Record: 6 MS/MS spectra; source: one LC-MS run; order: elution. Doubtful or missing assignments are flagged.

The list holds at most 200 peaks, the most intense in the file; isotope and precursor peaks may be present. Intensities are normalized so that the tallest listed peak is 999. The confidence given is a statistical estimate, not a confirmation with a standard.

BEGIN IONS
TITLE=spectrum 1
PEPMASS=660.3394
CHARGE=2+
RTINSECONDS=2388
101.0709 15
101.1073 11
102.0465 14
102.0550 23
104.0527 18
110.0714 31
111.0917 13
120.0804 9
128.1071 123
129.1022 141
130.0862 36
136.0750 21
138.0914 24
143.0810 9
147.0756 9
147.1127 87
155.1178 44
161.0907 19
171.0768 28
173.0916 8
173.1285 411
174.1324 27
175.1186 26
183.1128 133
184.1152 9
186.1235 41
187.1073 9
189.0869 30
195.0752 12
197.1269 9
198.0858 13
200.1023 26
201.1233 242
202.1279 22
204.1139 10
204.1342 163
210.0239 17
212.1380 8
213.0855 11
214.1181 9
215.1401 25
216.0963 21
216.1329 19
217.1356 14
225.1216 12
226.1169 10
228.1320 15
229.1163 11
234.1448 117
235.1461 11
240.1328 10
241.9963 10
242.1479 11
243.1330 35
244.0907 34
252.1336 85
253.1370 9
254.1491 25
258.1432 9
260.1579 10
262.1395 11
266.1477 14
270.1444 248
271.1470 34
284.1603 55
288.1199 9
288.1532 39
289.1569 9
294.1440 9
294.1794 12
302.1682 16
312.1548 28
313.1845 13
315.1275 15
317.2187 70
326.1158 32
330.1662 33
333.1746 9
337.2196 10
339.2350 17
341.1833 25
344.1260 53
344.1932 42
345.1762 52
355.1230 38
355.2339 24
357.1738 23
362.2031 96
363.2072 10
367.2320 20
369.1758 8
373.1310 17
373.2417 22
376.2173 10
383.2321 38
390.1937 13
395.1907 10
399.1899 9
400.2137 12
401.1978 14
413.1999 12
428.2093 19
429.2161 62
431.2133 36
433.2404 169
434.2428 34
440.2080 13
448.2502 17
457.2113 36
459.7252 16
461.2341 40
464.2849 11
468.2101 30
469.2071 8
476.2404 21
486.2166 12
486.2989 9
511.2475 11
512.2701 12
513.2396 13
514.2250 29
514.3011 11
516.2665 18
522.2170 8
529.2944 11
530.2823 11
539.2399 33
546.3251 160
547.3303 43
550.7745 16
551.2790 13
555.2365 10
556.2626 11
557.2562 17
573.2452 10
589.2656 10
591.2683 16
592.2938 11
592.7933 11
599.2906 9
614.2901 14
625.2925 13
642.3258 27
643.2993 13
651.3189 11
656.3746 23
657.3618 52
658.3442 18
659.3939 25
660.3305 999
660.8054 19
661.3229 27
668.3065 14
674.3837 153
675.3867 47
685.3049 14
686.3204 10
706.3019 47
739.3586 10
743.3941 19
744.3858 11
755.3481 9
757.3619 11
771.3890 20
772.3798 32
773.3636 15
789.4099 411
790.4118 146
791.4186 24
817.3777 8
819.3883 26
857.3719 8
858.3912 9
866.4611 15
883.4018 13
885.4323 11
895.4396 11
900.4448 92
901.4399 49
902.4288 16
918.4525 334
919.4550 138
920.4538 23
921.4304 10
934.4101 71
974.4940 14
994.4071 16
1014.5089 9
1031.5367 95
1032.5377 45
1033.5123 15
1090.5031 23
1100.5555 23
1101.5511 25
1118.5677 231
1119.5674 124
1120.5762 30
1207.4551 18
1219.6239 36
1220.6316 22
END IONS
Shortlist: not identified
Observed mass: 1318.664 Da

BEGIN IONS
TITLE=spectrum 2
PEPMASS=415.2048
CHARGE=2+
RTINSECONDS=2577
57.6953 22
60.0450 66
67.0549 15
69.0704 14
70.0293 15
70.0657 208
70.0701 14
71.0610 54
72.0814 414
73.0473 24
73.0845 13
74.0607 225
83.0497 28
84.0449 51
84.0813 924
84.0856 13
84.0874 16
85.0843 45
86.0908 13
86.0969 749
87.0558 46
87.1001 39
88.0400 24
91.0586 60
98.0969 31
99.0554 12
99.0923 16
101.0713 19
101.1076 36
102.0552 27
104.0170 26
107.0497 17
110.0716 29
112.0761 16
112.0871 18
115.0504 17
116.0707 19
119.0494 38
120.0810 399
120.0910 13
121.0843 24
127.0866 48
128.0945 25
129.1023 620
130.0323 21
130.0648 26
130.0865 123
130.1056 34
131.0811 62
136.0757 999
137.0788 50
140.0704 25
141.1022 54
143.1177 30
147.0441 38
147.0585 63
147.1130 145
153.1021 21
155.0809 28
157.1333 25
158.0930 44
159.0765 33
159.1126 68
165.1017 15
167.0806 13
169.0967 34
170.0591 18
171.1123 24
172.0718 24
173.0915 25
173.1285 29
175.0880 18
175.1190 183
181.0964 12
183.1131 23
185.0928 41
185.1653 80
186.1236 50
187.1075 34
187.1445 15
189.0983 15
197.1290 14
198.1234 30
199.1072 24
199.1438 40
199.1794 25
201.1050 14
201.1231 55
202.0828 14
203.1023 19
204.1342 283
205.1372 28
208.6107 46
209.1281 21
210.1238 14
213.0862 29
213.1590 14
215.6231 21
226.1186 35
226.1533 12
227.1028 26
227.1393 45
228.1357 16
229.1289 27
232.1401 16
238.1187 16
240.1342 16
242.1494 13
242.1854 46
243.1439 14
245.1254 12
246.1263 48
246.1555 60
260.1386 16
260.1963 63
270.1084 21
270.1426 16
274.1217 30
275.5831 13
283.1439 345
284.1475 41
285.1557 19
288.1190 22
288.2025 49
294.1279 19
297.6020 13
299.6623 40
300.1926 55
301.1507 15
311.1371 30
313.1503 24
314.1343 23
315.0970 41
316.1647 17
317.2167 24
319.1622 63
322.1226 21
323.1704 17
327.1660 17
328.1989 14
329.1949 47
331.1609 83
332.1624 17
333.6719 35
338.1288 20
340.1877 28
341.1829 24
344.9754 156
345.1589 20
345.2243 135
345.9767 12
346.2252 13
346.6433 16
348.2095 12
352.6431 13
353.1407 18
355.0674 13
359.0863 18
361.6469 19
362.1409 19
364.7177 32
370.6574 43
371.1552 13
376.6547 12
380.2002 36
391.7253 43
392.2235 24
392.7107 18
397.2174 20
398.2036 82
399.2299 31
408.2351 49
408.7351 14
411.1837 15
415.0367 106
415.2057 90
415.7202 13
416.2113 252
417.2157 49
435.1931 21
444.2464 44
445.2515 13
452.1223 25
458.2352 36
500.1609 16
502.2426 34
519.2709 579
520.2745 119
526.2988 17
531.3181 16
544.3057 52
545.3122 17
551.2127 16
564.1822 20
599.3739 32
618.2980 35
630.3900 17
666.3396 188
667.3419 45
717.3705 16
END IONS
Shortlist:
1) YFLSDGK: 65%
Observed mass: 828.395 Da
Assigned peaks:
Imm-S	60.0450
Imm-K-NH3	84.0813
Imm-K-NH3 M+1	85.0843
Imm-L/I	86.0969
Imm-L/I M+1	87.1001
Imm-D	88.0400
Imm-K	101.1076
Imm-F	120.0810
Imm-F M+1	121.0843
y1-H2O	129.1023
y1-NH3	130.0865
Imm-Y	136.0757
Imm-Y M+1	137.0788
y1	147.1130
internal LS-CO	173.1285
internal LS-H2O	183.1131
y2-H2O	186.1236
y2-NH3	187.1075
internal LS	201.1231
y2	204.1342
y2 M+1	205.1372
y5++	260.1386
a2	283.1439
a2 M+1	284.1475
y3-H2O	301.1507
b2	311.1371
y3	319.1622
y6++	333.6719
parent++	415.2057
y5-NH3	502.2426
y5	519.2709
y5 M+1	520.2745
y6	666.3396
y6 M+1	667.3419

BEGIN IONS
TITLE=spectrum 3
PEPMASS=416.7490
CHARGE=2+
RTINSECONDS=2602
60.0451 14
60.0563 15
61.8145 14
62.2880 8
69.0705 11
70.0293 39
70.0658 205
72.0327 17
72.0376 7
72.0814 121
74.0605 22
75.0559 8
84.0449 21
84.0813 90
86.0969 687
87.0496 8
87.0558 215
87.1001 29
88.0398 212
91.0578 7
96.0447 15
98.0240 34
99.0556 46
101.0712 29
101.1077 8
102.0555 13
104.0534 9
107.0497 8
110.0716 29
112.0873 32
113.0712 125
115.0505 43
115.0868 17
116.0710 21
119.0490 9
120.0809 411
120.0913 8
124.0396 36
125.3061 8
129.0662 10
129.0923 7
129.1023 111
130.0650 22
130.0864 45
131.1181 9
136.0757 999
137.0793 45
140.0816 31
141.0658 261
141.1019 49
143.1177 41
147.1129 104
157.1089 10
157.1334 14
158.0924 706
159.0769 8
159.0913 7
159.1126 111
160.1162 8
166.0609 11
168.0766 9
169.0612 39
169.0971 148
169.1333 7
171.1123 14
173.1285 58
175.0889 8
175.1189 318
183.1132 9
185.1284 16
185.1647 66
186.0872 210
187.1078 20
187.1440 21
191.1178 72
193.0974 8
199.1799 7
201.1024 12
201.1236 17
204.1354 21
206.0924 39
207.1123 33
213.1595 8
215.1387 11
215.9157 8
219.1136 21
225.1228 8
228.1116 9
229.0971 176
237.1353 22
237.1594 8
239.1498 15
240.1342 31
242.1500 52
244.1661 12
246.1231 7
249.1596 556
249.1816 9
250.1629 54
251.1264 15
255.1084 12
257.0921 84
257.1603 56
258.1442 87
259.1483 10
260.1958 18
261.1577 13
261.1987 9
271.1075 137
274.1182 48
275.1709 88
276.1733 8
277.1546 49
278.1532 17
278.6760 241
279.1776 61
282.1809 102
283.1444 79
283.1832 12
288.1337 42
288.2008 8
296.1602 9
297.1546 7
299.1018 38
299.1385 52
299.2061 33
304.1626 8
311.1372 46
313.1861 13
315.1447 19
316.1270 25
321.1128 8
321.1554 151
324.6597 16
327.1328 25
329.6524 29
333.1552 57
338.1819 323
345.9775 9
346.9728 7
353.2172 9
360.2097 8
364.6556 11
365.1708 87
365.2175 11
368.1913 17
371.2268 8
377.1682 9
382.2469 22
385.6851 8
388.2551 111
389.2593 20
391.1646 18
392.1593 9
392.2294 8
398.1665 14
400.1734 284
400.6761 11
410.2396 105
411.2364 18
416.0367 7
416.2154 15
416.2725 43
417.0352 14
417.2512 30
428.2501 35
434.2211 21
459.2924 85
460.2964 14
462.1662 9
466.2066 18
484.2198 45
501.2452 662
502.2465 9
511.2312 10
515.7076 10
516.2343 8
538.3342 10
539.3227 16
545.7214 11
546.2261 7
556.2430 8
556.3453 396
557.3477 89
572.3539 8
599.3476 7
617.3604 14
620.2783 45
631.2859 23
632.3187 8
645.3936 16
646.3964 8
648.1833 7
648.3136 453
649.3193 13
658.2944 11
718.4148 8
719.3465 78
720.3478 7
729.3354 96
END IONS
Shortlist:
1) LYPALQK: 80%
Observed mass: 831.483 Da
Assigned peaks:
Imm-P	70.0658
Imm-Q-NH3	84.0449
Imm-K-NH3	84.0813
Imm-L/I	86.0969
Imm-L/I M+1	87.1001
Imm-Q	101.0712
Imm-K	101.1077
y1-H2O	129.1023
y1-NH3	130.0864
Imm-Y	136.0757
Imm-Y M+1	137.0793
y1	147.1129
a2	249.1596
a2 M+1	250.1629
y2-H2O	257.1603
y2-NH3	258.1442
y2-NH3 M+1	259.1483
y2	275.1709
y2 M+1	276.1733
b2	277.1546
y5++	278.6760
y5++ M+1	279.1776
internal PAL	282.1809
internal PAL M+1	283.1832
internal ALQ	313.1861
y6++	360.2097
y3-NH3	371.2268
y3	388.2551
y3 M+1	389.2593
internal PALQ	410.2396
y4	459.2924
y4 M+1	460.2964
y5-NH3	539.3227
y5	556.3453
y5 M+1	557.3477

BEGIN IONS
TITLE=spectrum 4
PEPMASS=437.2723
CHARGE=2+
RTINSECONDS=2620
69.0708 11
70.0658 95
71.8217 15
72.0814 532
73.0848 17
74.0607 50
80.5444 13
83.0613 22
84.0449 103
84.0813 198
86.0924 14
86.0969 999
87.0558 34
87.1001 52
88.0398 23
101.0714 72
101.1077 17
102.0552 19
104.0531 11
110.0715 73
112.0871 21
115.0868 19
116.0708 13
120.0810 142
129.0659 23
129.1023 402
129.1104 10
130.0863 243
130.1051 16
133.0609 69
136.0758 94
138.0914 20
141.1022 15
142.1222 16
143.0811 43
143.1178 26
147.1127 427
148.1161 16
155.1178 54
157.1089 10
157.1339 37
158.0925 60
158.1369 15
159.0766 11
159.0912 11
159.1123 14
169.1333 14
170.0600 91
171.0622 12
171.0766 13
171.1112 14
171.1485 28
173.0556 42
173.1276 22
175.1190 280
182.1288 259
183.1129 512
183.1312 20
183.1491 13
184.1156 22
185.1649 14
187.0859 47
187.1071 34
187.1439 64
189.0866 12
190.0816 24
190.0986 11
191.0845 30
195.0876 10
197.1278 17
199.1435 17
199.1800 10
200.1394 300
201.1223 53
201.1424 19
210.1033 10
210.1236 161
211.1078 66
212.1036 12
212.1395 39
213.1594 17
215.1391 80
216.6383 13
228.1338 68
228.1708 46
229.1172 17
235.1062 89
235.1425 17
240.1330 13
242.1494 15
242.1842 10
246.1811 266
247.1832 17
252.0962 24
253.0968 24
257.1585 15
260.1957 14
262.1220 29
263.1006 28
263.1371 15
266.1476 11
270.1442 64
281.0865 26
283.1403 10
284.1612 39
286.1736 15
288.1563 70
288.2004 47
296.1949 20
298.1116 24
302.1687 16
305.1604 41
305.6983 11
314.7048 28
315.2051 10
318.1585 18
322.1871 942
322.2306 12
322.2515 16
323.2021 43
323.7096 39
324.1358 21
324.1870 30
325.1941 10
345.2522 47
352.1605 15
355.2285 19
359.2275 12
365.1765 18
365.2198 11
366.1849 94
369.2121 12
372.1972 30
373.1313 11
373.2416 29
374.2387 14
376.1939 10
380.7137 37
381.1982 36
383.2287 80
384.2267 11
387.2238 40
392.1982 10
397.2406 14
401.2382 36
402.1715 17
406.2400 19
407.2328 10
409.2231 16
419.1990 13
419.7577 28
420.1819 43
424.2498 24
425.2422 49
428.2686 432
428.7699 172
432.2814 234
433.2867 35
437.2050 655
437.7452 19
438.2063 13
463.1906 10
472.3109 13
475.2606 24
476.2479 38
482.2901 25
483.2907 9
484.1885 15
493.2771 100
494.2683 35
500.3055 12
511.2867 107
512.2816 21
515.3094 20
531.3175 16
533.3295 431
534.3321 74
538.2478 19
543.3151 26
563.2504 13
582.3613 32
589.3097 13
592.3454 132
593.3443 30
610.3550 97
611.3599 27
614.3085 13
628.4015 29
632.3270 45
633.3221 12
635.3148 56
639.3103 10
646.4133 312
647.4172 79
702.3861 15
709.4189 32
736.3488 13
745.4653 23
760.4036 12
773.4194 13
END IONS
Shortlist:
1) QVLTSVVK: 99%
Share of listed intensity explained: 52%
Source protein: Cycloisomaltooligosaccharide glucanotransferase (PBR_0845, D8E0M0)
Observed mass: 872.530 Da
Order not fixed by the main ion series: none
Assigned peaks:
Imm-V	72.0814
Imm-V M+1	73.0848
Imm-T	74.0607
Imm-Q-NH3	84.0449
Imm-K-NH3	84.0813
Imm-L/I	86.0969
Imm-L/I M+1	87.1001
a1	101.0714
Imm-K	101.1077
y1-H2O	129.1023
y1-NH3	130.0863
y1-H2O M+1	130.1051
y1	147.1127
y1 M+1	148.1161
internal SV-CO	159.1123
internal TS-H2O	171.0766
internal VV-CO	171.1485
internal VL-CO	185.1649
internal SV	187.1071
internal LT-CO	187.1439
internal TS	189.0866
internal LT-H2O	197.1278
internal VV	199.1435
a2	200.1394
a2 M+1	201.1424
b2-H2O	210.1236
b2-NH3	211.1078
internal VL	213.1594
internal LT	215.1391
b2	228.1338
y2-H2O	228.1708
y2	246.1811
y2 M+1	247.1832
internal TSV-H2O	270.1442
internal LTS-H2O	284.1612
internal SVV	286.1736
internal TSV	288.1563
internal LTS	302.1687
y6-H2O++	314.7048
y6-H2O++ M+1	315.2051
y6++	323.7096
y3	345.2522
y7++	373.2416
internal TSVV	387.2238
internal VLTS	401.2382
b4-NH3	425.2422
parent-H2O++	428.2686
parent-H2O++ M+1	428.7699
y4	432.2814
y4 M+1	433.2867
b5-H2O	511.2867
y5	533.3295
y5 M+1	534.3321
b6-H2O	610.3550
b6-H2O M+1	611.3599
y6-H2O	628.4015
y6	646.4133
y6 M+1	647.4172
b7-H2O	709.4189

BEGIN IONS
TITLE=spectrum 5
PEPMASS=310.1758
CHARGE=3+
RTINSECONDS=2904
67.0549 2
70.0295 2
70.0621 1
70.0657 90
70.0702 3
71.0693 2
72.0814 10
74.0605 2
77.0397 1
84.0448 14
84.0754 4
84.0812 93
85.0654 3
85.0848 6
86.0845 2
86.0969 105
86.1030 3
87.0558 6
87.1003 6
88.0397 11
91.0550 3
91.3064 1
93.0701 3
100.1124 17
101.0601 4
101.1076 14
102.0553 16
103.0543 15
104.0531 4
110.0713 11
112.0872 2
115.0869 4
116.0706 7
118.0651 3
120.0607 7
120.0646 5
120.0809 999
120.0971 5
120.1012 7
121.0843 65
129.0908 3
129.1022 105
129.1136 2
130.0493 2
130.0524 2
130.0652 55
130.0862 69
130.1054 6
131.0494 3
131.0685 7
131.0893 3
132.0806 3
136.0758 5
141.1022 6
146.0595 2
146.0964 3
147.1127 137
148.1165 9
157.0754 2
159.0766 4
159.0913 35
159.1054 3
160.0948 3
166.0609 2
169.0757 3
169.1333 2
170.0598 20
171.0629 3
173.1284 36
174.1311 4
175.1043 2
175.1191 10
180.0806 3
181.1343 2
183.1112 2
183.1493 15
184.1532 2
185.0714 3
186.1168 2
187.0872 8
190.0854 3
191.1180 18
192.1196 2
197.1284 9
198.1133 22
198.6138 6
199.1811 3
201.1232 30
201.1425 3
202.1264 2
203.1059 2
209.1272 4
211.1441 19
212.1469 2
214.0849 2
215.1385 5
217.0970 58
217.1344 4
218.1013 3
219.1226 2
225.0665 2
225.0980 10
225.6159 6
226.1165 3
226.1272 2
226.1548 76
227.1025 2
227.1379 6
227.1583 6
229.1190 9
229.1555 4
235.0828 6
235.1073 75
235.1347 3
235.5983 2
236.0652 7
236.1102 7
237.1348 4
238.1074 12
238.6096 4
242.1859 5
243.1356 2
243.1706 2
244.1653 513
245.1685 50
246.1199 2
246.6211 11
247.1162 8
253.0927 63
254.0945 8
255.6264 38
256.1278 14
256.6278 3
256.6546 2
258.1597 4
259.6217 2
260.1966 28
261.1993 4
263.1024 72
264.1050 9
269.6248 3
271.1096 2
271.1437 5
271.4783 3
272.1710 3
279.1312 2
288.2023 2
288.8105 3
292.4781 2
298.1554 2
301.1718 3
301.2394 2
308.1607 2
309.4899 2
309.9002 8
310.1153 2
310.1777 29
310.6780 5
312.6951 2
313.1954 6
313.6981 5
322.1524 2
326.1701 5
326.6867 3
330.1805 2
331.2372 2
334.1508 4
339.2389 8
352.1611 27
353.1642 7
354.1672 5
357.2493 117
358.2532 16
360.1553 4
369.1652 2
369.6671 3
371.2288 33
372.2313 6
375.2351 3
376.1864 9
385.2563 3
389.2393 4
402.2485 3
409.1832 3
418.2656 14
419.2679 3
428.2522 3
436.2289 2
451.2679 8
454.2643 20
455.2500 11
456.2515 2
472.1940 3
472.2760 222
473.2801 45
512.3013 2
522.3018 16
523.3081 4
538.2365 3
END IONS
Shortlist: no confident match
Observed mass: 927.506 Da

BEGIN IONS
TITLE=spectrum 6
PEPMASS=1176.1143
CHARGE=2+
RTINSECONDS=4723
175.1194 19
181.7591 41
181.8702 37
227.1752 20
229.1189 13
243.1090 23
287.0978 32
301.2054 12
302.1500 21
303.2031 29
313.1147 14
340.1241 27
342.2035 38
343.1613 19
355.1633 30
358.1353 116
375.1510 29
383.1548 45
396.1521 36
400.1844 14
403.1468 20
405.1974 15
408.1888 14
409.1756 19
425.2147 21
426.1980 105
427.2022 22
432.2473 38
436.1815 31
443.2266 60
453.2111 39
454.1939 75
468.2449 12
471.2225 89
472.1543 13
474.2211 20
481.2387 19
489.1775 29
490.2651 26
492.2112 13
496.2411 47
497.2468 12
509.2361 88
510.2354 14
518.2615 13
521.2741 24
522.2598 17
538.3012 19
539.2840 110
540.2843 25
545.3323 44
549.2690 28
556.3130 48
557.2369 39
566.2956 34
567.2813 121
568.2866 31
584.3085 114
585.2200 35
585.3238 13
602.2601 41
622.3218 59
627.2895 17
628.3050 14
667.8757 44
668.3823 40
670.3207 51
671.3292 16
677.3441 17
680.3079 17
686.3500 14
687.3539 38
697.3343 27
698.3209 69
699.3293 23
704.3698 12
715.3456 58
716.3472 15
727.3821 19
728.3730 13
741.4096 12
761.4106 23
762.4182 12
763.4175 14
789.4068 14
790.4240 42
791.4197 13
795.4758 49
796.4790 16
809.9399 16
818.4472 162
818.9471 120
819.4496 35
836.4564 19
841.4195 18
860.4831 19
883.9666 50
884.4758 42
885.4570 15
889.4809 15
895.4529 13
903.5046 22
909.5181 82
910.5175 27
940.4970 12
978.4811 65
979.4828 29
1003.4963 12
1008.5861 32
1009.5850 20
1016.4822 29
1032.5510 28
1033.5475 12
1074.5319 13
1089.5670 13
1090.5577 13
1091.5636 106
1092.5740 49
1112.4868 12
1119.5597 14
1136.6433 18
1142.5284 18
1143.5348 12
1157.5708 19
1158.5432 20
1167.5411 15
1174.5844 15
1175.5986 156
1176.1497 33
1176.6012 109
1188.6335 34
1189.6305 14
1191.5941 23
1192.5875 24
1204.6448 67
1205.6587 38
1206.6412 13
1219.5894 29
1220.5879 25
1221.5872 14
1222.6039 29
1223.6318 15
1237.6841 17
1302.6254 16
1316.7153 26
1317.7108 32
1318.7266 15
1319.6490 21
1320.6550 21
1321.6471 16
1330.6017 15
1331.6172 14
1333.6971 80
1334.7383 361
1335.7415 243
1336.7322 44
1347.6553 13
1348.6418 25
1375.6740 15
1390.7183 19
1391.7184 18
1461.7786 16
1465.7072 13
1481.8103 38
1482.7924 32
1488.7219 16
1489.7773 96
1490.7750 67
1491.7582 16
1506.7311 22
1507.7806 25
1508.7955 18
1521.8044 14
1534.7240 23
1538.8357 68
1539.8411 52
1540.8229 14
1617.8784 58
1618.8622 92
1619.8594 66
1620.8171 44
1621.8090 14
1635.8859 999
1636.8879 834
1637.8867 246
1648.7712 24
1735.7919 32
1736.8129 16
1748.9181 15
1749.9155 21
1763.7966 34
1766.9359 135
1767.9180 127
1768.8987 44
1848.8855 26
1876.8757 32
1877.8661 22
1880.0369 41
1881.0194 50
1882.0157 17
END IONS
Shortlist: no reliable match
Observed mass: 2350.214 Da
Some peaks fit a peptide that may have been co-isolated: AGNDLLMPGFPTQVNHIIEGVK, 2+, precursor 1175.61. Ions: b3 243.1090, y3 303.2031, b4 358.1353, y4 432.2473, b5 471.2225, y5 545.3323, b7 715.3456, y7 795.4758, y8 909.5181, y9 1008.5861, b10 1016.4822, y10 1136.6433, y11 1237.6841, y12 1334.7383, y13 1481.8103, y14 1538.8357, y15 1635.8859, y16 1766.9359

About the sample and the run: The sample originates from Segatella baroniae B14. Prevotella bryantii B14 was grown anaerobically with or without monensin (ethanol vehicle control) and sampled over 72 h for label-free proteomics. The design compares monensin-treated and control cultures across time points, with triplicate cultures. Sample conditions: strain: B14; material: cells; medium: M2-B. enzyme=trypsin. Spectra were acquired by HCD fragmentation; the instrument was Q Exactive HF.